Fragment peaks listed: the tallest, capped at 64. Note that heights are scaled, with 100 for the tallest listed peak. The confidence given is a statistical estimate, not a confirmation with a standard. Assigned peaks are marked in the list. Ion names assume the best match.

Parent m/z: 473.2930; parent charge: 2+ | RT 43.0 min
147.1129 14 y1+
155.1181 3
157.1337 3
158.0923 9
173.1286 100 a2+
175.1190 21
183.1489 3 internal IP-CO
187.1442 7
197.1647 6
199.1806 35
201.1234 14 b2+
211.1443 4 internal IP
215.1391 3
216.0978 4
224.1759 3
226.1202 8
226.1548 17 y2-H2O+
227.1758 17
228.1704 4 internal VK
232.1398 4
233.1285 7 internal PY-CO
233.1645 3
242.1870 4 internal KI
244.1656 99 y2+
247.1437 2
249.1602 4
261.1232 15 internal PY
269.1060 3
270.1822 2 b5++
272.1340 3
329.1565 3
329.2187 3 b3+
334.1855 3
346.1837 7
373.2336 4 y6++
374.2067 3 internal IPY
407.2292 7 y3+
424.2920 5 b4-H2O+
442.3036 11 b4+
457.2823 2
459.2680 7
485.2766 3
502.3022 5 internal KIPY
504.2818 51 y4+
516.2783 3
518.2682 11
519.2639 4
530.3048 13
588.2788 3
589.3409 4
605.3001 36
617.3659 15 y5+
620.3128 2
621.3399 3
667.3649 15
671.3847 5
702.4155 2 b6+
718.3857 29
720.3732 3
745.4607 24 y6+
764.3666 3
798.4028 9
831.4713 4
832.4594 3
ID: TVKIPYPK (confidence 0.99)
Chemical formula: C46H76N10O11; Calculated mass: 944.5695 Da; Precursor error: +2.1 ppm; Intensity explained: 57%; Cleavages seen: 6 of 7; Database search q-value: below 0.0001; Protein match: Dipeptidyl peptidase 4 (DPP4, A0A3Q2I3I7); Protein's organism: Equus caballus; Order not shown by the fragments: T1-V2

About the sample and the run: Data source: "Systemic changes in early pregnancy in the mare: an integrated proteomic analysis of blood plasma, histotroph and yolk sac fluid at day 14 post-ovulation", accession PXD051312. The sample originates from Equus caballus. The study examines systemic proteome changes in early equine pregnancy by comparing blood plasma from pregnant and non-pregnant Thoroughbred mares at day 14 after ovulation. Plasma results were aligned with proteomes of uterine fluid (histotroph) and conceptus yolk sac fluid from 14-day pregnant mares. The digesting enzyme was trypsin. Precursor fragmentation: HCD.